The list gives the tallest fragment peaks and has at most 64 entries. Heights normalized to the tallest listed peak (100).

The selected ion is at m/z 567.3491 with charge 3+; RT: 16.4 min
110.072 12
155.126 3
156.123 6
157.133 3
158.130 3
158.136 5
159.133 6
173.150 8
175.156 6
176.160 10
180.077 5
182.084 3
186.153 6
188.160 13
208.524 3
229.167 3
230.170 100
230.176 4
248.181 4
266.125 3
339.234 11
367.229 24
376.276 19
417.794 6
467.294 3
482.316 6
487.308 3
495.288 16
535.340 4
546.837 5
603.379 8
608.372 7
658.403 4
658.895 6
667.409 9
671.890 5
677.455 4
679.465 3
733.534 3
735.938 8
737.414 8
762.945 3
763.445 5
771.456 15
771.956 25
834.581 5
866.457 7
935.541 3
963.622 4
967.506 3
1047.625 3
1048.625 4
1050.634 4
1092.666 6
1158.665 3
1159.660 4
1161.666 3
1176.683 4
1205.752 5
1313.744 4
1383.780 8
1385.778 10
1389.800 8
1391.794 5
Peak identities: 376.276 = y1 +K(tmt); 733.534 = y2 +K(tmt); 834.581 = y3 +T; 417.794 = y3(2+); 963.622 = y4 +E; 482.316 = y4(2+); 1092.666 = y5 +E; 546.837 = y5(2+); 1205.752 = y6 +L; 603.379 = y6(2+); 667.409 = y7(2+) +Q; 367.229 = b1 +(tmt)-H; 495.288 = b2 +Q; 608.372 = b3 +L; 737.414 = b4 +E; 866.457 = b5 +E; 967.506 = b6 +T; 658.403 = y7-H2O(2+); 658.895 = y7-NH3(2+); 339.234 = a1; 467.294 = a2; 110.072 = immonium H; 230.170 = intact tag
Proposed peptide: (tmt)-HQLEETK(tmt)K(tmt)
Confidence: 99%
Modifications: a TMT 6/10/11-plex tag on the N-terminus, a TMT 6/10/11-plex tag on K7 and a TMT 6/10/11-plex tag on K8
Molecular formula: C67[13C]12H133N16[15N]3O21
Monoisotopic mass: 1699.0237 Da
Mass error: +1.0 ppm
Backbone bonds with an ion: 7 of 7
Protein: Oxysterol-binding protein 1 (OSBP, P22059)
Protein positions: 396-403
Measured neutral mass: 1699.025 Da
Order taken from the database: none

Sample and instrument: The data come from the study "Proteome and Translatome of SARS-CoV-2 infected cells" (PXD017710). Sample species: Homo sapiens. Conditions of this sample: run type: fraction series; material: cells; fraction: 4. The proteins were cleaved with trypsin. Acquisition: HCD on Q Exactive HF.